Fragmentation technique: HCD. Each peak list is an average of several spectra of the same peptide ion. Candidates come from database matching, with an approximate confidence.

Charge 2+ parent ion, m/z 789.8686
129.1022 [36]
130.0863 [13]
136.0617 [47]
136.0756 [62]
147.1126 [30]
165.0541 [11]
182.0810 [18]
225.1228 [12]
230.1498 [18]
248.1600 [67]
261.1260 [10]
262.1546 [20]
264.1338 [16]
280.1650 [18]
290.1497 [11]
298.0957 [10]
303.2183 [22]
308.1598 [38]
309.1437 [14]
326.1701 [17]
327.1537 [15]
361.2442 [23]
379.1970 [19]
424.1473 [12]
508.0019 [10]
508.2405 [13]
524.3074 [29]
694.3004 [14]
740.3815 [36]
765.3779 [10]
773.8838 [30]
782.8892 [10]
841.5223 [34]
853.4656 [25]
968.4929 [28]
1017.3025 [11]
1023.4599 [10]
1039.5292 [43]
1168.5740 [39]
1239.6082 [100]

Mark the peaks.
y1 at 147.1126; y2 at 248.1600; y3 at 361.2442; y4 at 524.3074; y6 at 740.3815; y7 at 853.4656; y8 at 968.4929; y9 at 1039.5292; y10 at 1168.5740; y1-H2O at 129.1022; y1-NH3 at 130.0863; y2-H2O at 230.1498; immonium Y at 136.0756

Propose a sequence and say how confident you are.
T[+79.9663]KTEADISEYITK
Assignment confidence: 0.90
Alternative assignments: TKT[+79.9663]EADISEYITK (confidence 0.10)

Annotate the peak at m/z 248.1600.
At m/z 248.1600: y2, corresponding to the last 2 residues (TK), charge 1+.

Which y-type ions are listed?
y1, y2, y3, y4, y6, y7, y8, y9 and y10.